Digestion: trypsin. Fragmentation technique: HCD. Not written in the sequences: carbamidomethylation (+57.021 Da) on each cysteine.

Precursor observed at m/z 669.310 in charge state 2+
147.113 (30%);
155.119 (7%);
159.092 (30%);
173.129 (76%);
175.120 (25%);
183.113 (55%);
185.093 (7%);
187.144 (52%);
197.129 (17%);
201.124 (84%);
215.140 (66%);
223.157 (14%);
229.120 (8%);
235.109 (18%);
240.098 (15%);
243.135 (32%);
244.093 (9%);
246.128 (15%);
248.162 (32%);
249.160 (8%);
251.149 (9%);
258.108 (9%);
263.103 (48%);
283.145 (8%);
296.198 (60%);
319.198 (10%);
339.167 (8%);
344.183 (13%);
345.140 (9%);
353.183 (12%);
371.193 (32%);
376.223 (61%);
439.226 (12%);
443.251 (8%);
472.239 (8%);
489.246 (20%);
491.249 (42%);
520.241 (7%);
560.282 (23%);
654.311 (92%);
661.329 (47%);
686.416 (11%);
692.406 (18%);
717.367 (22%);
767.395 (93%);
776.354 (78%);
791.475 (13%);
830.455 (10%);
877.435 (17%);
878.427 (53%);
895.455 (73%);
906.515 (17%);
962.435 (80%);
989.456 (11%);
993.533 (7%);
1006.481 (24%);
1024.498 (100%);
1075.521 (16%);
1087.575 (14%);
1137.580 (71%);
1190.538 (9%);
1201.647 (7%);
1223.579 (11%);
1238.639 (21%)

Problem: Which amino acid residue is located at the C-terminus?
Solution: Arginine (R)

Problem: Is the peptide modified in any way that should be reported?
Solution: No modification to report.

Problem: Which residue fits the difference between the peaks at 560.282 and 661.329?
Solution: A gap of 101.047 fits threonine (T), residue mass 101.048.

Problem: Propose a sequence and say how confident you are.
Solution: FDIWDTAGQER
Posterior probability: 99%
Other possibilities: none in contention

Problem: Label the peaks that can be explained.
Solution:
  175.120 y1
  489.246 y4
  560.282 y5
  661.329 y6
  776.354 y7
  962.435 y8
  1075.521 y9
  1190.538 y10
  263.103 b2
  235.109 a2
  345.140 internal DTAG
  159.092 imm. W

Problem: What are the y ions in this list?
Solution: y1, y4, y5, y6, y7, y8, y9 and y10.

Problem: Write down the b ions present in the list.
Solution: b2.

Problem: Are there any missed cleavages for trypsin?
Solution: No missed cleavages.